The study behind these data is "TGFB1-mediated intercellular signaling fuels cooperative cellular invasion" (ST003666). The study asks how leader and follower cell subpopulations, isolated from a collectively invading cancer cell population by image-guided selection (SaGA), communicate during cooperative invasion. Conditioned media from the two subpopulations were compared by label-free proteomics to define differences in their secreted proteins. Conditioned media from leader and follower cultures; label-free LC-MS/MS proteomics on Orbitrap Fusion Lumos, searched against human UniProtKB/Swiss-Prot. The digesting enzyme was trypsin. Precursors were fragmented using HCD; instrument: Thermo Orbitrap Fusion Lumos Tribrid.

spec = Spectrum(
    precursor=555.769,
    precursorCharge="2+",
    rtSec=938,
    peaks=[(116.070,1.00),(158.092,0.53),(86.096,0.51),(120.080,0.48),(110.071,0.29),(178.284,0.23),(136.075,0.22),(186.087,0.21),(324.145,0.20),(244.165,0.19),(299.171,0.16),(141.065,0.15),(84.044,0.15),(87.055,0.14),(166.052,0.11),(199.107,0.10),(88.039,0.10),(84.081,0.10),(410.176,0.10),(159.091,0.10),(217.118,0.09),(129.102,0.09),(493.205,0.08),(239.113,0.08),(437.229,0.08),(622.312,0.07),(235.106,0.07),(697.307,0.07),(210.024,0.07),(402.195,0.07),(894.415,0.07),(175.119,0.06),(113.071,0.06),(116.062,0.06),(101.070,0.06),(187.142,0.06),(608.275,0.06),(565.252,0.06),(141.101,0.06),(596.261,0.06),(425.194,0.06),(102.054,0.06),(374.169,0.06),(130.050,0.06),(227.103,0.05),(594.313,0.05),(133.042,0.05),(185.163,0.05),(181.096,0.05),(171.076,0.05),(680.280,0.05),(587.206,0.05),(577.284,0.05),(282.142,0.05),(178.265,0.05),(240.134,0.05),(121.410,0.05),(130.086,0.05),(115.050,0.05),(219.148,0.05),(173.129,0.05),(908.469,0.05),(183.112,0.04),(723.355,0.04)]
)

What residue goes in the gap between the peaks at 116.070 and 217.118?
The two peaks differ by 101.048; this matches threonine (T), residue mass 101.048.

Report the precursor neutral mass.
M = (m/z − 1.00728) × 2 = 1109.523 Da.

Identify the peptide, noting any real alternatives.
NALWHTGNTP (0.99)

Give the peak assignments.
y1: 116.07
a2: 158.09
immonium L/I: 86.10
immonium H: 110.07
b2: 186.09
int(WH): 324.15
b3: 299.17
a1: 87.06
y2-H2O: 199.11
int(HTGN): 410.18
immonium W: 159.09
y2: 217.12
int(HT): 239.11
int(LWH): 437.23
b5: 622.31
b8: 894.42
y6-H2O: 608.28
int(WHT): 425.19
int(TGNT): 374.17
a5: 594.31
b3-NH3: 282.14
b6: 723.36

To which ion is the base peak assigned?
m/z 116.070 is y1: the last residue (P), charge 1+.